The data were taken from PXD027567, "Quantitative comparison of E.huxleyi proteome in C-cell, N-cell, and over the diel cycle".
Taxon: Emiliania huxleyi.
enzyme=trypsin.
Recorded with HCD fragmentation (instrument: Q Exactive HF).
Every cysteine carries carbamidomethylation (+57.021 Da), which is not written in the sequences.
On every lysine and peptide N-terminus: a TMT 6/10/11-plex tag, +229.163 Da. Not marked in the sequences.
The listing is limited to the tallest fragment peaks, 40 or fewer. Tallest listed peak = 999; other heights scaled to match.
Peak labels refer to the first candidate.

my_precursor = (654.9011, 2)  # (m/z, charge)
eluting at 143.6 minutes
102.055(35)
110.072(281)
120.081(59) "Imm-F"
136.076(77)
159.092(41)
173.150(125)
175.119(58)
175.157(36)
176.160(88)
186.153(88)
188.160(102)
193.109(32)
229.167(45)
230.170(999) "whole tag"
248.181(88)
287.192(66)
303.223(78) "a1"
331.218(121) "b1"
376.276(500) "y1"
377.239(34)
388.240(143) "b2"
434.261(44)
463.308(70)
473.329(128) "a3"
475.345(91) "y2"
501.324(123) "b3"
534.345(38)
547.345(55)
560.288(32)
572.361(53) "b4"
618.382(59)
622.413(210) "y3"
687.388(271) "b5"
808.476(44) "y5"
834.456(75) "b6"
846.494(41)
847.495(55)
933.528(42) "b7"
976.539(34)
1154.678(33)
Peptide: TGLADFVK - 99%
PTMs: only the fixed ones; Molecular formula: C55[13C]8H103N11[15N]2O16; Theoretical neutral mass: 1307.7855 Da; Error: +1.7 ppm; Intensity explained: 64%; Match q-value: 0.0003; Source protein: Bifunctional phosphoribosylaminoimidazolecarboxamide formyltransferase (EMIHUDRAFT_424199, R1ELN4); Position in protein: 13-20